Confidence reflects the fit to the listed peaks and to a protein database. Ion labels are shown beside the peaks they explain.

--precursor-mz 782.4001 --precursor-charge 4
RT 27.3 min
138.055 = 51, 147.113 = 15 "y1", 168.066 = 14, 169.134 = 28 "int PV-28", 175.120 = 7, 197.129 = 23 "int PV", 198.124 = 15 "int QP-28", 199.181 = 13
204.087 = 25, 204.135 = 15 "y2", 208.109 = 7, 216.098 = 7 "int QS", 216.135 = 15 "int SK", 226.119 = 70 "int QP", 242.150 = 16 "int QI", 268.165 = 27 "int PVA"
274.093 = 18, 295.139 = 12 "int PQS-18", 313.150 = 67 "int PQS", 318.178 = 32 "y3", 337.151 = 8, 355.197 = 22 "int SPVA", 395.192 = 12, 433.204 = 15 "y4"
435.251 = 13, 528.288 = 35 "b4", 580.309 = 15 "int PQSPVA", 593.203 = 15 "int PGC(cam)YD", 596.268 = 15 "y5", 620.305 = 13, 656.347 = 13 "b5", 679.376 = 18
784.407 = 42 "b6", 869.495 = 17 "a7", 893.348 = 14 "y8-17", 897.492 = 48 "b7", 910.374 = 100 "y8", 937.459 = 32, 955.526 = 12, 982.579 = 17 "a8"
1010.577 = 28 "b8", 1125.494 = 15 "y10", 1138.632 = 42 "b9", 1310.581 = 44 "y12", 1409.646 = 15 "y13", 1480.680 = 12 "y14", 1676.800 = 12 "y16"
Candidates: {"KRQDQQIIQPQSPVAVGQSKPGC(cam)YDNGK": "99%"}
Elemental formula: C132H216N42O44S
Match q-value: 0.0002
Precursor neutral mass: 3125.571 Da

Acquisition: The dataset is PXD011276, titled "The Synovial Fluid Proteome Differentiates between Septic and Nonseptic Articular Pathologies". The origin of the sample is Equus caballus. The sample: material: synovial fluid; health: osteochondrosis; extract: ProteoMiner low-abundance protein enrichment, on-bead tryptic digest. Digest: trypsin. Acquired on Q Exactive.